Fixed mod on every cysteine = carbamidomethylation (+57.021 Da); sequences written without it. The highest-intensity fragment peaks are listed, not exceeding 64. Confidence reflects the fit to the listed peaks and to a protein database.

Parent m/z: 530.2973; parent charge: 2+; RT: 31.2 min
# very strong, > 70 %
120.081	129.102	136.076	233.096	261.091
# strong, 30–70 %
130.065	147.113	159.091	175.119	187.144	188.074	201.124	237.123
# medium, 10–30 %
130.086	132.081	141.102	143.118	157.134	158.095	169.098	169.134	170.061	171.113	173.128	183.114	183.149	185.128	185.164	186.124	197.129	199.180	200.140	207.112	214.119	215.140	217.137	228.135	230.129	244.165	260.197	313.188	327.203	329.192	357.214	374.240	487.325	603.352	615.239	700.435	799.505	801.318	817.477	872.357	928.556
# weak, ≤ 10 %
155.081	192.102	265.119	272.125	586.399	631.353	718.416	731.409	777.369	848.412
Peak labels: y1 +K 147.11, y2 +I 260.20, y3 +N 374.24, y4 +L 487.33, y4(2+) 244.17, y5 +V 586.40, y6 +N 700.44, y7 +V 799.51, y8 +E 928.56, b2 +ME 261.09, y1-18 129.10, y1-17 130.09, y3-17 357.21, a2 233.10, internal VNV 313.19, internal NVL 327.20
First choice: MEVNVLNIK
Chance of being right: 0.99
Close rivals: none in contention
Molecular formula: C46H82N12O14S; Monoisotopic mass: 1058.5794 Da; Share of listed intensity explained: 33%; Bonds covered: 8 of 8; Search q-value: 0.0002; Measured neutral mass: 1058.580 Da

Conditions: Proteins were proteolysed with trypsin. Mass spectrometer Q Exactive HF, fragmentation HCD.